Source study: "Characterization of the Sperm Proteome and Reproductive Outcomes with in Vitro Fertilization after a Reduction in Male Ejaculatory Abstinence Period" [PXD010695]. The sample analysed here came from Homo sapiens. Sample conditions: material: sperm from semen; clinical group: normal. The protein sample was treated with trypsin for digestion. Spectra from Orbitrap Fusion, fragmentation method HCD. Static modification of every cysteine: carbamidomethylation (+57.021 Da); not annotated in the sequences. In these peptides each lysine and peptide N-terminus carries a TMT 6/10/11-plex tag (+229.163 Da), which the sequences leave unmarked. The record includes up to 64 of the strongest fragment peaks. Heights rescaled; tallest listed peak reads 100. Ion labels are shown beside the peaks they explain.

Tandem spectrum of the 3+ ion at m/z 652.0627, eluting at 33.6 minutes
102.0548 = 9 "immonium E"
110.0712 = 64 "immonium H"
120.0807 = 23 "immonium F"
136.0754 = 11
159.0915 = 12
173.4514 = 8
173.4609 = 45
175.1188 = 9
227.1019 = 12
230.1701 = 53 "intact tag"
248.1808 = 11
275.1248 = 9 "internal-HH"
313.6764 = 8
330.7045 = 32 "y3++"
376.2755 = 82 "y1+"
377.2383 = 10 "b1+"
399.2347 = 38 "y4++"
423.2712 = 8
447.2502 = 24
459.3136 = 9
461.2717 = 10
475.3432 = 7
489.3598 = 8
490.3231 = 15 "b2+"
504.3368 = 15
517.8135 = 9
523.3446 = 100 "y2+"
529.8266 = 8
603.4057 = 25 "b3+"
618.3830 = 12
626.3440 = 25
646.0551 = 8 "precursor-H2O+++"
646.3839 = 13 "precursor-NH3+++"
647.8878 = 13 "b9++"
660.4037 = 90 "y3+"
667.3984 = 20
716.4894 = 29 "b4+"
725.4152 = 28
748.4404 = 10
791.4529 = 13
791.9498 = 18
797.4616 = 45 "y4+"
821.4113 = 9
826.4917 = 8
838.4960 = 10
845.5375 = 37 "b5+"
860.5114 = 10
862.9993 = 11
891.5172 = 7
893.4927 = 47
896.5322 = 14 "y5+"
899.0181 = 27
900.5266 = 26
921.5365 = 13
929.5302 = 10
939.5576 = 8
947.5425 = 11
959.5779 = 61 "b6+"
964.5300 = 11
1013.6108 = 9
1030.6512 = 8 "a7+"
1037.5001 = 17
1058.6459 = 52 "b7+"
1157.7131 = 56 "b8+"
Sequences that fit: {"FLLLENVVHHFK": "almost certain"}
Chemical formula: C89[13C]8H150N20[15N]2O20 | Backbone bonds with an ion: 11 of 11 | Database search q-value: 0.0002 | Taxon: Homo sapiens | Measured neutral mass: 1953.166 Da